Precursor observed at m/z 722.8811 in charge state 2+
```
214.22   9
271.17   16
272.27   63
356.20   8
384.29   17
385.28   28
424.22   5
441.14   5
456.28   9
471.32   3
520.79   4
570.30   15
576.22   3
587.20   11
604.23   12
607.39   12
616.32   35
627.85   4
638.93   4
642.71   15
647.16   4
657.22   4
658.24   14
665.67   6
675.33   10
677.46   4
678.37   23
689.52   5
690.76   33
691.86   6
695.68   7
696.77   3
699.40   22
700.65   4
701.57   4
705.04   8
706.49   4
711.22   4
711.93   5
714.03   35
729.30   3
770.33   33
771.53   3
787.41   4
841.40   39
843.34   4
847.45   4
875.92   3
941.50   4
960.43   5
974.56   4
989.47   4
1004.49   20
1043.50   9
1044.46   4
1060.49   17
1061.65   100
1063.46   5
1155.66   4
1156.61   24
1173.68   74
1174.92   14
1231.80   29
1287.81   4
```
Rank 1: NVGIGYAAENALPR - 0.99
Molecular formula: C63H101N19O20 | Theoretical neutral mass: 1443.7470 Da | Precursor error: +0.4 ppm | Bond coverage: 11 of 13 | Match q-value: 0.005 | Species: Paratrimastix pyriformis | Order not fixed by the main ion series: N1-V2, P13-R14
Marked peaks: 1061.65 -> y10, 1173.68 -> b12, 272.27 -> y2, 841.40 -> y8, 714.03 -> precursor-H2O^2, 616.32 -> y12^2, 770.33 -> y7, 1231.80 -> y12, 385.28 -> y3, 1156.61 -> b12-NH3 or y11-H2O, 699.40 -> y6, 1004.49 -> y9, 384.29 -> b4, 1060.49 -> b11, 271.17 -> b3, 570.30 -> y5, 658.24 -> b7-NH3, 607.39 -> y12-H2O^2, 604.23 -> b6, 587.20 -> b6-NH3, 675.33 -> b7, 1043.50 -> b11-NH3 or y10-H2O, 456.28 -> y4, 214.22 -> b2, 356.20 -> a4, 441.14 -> b5, 424.22 -> b5-NH3, 989.47 -> b10, 1155.66 -> b12-H2O, 847.45 -> a9, 729.30 -> b8-NH3, 576.22 -> a6

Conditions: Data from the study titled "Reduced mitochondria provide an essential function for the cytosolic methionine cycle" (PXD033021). The sample material stems from Paratrimastix pyriformis. Digestion was done with trypsin. Mass spectrometer: Orbitrap Fusion. Fragmentation method: CID. Fragment m/z values are accurate only to about 0.5.